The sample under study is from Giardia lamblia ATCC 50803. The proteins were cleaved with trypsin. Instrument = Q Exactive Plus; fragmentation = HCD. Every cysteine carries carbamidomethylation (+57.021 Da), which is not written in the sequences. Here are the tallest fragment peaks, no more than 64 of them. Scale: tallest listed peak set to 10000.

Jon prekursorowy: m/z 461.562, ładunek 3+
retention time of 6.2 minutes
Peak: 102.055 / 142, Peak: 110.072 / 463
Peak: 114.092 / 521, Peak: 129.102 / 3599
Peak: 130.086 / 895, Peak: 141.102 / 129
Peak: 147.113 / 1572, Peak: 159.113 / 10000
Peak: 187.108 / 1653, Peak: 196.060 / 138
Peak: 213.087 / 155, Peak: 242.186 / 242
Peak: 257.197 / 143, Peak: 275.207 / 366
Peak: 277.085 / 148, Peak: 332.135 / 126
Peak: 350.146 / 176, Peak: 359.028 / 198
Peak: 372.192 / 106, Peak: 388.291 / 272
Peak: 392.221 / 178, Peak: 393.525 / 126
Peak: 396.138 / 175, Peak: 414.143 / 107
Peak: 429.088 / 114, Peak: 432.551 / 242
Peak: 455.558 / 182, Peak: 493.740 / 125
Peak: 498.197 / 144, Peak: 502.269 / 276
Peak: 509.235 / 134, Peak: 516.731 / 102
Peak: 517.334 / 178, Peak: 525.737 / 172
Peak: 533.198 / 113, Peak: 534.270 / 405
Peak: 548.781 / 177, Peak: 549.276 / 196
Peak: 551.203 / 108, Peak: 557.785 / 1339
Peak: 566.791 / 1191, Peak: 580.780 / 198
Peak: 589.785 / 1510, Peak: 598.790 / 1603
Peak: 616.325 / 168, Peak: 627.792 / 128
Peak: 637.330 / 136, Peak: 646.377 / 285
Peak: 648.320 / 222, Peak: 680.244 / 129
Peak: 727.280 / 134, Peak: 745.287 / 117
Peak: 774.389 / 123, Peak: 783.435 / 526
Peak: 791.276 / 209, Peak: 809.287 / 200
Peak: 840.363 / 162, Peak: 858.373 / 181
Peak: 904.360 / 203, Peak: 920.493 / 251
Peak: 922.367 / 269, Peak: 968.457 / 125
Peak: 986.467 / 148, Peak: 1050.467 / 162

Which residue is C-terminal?
That is lysine (K).

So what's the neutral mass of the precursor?
1381.664 Da, where the mass equals 3 times (m/z − 1.00728).

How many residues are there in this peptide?
Peptide length = 11 residues.

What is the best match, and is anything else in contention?
SVEM(ox)HHEELKK
Assignment confidence: 0.99
Next best: none found

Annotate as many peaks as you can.
159.113 = a2; 129.102 = y1-H2O; 187.108 = b2; 598.790 = y9++; 147.113 = y1; 589.785 = y9-H2O++; 566.791 = y9-CH4SO++; 130.086 = y1-NH3; 783.435 = y6; 110.072 = imm. H; 534.270 = y8++; 275.207 = y2; 646.377 = y5; 502.269 = y8-CH4SO++; 388.291 = y3; 920.493 = y7; 242.186 = internal LK; 432.551 = y10+++; 648.320 = y10++; 455.558 = precursor-H2O+++; 517.334 = y4; 392.221 = y6++; 616.325 = y10-CH4SO++; 277.085 = internal EM(ox); 498.197 = b8++; 257.197 = y2-H2O; 102.055 = imm. E; 509.235 = internal HEEL; 551.203 = internal EM(ox)HH; 414.143 = internal EM(ox)H